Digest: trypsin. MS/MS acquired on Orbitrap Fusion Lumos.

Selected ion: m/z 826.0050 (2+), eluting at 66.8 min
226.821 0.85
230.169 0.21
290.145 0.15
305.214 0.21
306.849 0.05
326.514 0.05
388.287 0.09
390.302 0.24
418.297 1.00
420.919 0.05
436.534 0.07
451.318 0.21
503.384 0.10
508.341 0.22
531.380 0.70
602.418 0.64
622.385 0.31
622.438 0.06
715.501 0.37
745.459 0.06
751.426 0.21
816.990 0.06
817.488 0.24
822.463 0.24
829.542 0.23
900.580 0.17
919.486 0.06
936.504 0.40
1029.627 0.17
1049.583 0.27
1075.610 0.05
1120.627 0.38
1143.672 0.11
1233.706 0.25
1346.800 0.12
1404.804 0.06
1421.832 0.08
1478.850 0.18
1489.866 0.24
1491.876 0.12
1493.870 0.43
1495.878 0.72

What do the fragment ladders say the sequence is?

With a charge of 2+, the precursor at m/z 826.0050 amounts to 1649.995 Da as a neutral molecule.

In the y series, reading runs from the C-terminus and begins at water plus a proton (19.018):
y1 451.318: +432.300 = K(+304.21)
y2 508.341: +57.023 = G
y3 622.385: +114.044 = N
y4 751.426: +129.041 = E
y5 822.463: +71.037 = A
y6 936.504: +114.041 = N
y7 1049.583: +113.079 = L/I
y8 1120.627: +71.044 = A
y9 1233.706: +113.079 = L/I
The last y ion falls 417.30 short of MH+, which corresponds to L/I with the terminal +304.21

b-ion ladder, read starting at the N-terminus, from a single proton (1.007):
b1 418.297: +417.290 = L/I with the terminal +304.21
b2 531.380: +113.083 = L/I
b3 602.418: +71.038 = A
b4 715.501: +113.083 = L/I
b5 829.542: +114.041 = N
b6 900.580: +71.038 = A
b7 1029.627: +129.047 = E
b8 1143.672: +114.045 = N
Final b -> MH+ less water: 489.32 = a gap that could be G + K(+304.21)

(+304.21)-LIAINAENGK(+304.21) matches; calculated mass 1649.996 Da. Note that the steps do not separate L from I.

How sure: 99%
Ion assignments:
- 305.214: tag ion
- 390.302: a1
- 418.297: b1
- 451.318: y1
- 503.384: a2
- 508.341: y2
- 531.380: b2
- 602.418: b3
- 622.385: y3
- 715.501: b4
- 751.426: y4
- 816.990: precursor-H2O 2+
- 817.488: precursor-NH3 2+
- 822.463: y5
- 829.542: b5
- 900.580: b6
- 919.486: y6-NH3
- 936.504: y6
- 1029.627: b7
- 1049.583: y7
- 1120.627: y8
- 1143.672: b8
- 1233.706: y9